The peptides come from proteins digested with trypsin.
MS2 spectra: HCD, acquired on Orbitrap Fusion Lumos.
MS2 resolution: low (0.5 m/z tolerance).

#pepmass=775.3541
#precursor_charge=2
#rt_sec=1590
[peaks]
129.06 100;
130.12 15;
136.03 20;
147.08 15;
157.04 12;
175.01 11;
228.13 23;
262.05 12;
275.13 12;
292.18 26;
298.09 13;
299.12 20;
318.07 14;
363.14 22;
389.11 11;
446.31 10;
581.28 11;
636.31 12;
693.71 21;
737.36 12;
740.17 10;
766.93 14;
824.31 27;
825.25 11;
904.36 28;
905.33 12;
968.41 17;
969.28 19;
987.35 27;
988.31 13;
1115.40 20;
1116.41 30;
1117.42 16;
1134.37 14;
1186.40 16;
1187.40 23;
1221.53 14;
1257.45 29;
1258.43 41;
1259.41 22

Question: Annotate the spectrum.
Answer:
129.06  a2
1116.41  y10-H2O
987.35  y9
824.31  y8
228.13  b3
136.03  Imm-Y
1117.42  y10-H2O M+1
147.08  y1
318.07  y3
1221.53  y11
1134.37  y10
988.31  y9 M+1
157.04  b2
636.31  y6
737.36  y7
825.25  y8 M+1

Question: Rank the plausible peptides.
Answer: VGATSFYSTCQSNGK
How sure: very high, 99%

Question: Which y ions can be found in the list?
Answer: y1, y3, y6, y7, y8, y9, y10 and y11.